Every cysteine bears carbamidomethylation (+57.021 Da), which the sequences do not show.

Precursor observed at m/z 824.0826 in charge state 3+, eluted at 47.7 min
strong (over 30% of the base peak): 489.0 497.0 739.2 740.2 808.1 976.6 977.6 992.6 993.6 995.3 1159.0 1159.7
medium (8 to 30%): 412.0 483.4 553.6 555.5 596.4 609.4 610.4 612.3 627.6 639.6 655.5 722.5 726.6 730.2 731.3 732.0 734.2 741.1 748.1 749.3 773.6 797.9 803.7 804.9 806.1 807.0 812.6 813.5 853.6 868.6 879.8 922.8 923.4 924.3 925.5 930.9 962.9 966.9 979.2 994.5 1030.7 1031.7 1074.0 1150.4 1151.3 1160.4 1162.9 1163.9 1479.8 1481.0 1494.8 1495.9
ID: no peptide assigned
Measured neutral mass: 2469.226 Da

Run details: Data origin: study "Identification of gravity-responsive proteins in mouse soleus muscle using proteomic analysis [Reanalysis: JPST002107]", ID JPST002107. Source organism: Mus musculus. Protein digestion was performed with trypsin. Instrument used: LTQ Orbitrap Elite. Fragment m/z values are accurate only to about 0.5.